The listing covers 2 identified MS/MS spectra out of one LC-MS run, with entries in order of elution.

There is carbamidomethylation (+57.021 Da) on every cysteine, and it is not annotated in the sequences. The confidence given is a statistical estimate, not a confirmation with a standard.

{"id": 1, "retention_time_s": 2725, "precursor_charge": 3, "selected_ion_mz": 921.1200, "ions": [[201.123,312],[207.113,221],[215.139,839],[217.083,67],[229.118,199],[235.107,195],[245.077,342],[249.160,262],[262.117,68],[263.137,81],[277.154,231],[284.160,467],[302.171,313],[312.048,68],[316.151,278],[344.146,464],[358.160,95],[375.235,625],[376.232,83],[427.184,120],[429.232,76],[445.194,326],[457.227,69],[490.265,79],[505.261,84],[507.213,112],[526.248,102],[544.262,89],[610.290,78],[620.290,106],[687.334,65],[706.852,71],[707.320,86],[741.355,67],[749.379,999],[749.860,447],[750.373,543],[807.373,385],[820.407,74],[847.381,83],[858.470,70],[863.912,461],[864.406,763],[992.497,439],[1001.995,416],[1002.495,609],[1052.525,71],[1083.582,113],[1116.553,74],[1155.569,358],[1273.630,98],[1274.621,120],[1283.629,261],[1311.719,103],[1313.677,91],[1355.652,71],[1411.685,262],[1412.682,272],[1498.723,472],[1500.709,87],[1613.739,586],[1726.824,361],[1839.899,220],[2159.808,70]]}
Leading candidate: TLSLDEVYLIDSGAQYKDGTTDVTR picked at isotope +1
Chance of being right: 90%
Mods: none
Calculated mass: 2759.3501 Da
From protein: Xaa-Pro aminopeptidase 1 (XPNPEP1, Q9NQW7)
Residues: 405-429
Annotation:
m/z 375.235: y3+
m/z 490.265: y4+
m/z 749.379: y7+
m/z 864.406: y8+
m/z 992.497: y9+
m/z 1155.569: y10+
m/z 1283.629: y11+
m/z 1411.685: y13+
m/z 1498.723: y14+
m/z 749.860: y14++
m/z 1613.739: y15+
m/z 807.373: y15++
m/z 1726.824: y16+
m/z 863.912: y16++
m/z 1839.899: y17+
m/z 1001.995: y18++
m/z 820.407: y22+++
m/z 1273.630: y23++
m/z 215.139: b2+
m/z 302.171: b3+
m/z 847.381: y8-NH3+
m/z 741.355: y14-NH3++
m/z 284.160: b3-H2O+
m/z 201.123: int(LS)
m/z 217.083: int(TD)
m/z 229.118: int(LD)
m/z 245.077: int(DE)
m/z 249.160: int(YL-CO)
m/z 263.137: int(VY)
m/z 277.154: int(YL)
m/z 316.151: int(SLD)
m/z 344.146: int(DEV)
m/z 358.160: int(LDE)
m/z 429.232: int(LSLD)
m/z 445.194: int(SLDE)
m/z 457.227: int(LDEV)
m/z 1002.495: y18++ isotope
m/z 1412.682: y13+ isotope

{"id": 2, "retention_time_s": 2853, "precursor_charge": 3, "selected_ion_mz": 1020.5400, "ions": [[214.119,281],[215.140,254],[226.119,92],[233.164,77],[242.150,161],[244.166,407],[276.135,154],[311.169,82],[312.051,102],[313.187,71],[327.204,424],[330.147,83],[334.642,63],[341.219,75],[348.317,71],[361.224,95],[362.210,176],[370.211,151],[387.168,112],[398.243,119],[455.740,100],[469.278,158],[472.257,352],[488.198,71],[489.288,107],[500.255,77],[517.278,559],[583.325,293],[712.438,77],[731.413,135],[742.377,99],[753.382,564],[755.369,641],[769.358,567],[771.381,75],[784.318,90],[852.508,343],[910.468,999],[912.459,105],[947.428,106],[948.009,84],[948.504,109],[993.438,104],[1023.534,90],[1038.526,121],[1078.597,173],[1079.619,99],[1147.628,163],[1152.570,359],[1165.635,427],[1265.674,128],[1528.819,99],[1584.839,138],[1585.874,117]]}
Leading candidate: (carb)-GLLAQGLRPESPPPAGPLLNGAPAGESPQPK
Chance of being right: 90%
Mods: carbamylation on the N-terminus
Calculated mass: 3058.6200 Da
From protein: Protein Niban 2 (NIBAN2, Q96TA1)
Residues: 655-685
Annotation:
m/z 244.166: y2+
m/z 469.278: y4+
m/z 742.377: y7+
m/z 910.468: y9+
m/z 455.740: y9++
m/z 1038.526: y11+
m/z 1152.570: y12+
m/z 948.009: y20++
m/z 214.119: b2+
m/z 327.204: b3+
m/z 398.243: b4+
m/z 583.325: b6+
m/z 852.508: b8+
m/z 1078.597: b10+
m/z 1165.635: b11+
m/z 1147.628: b11-H2O+
m/z 226.119: int(PQ)
m/z 313.187: int(LAQ)
m/z 341.219: int(LLN)
m/z 370.211: int(LAQG)
m/z 517.278: int(PPPAGP)
m/z 948.504: y20++ isotope

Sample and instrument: Organism: Homo sapiens. Recorded for this sample: material: lung tissue; clinical group: lung squamous cell carcinoma tumor; method: label-free LC-MS/MS, Q Exactive, basic reversed-phase fractionation; fraction: bRPLC fraction 05. Proteolytic enzyme: trypsin. MS/MS fragmentation: HCD.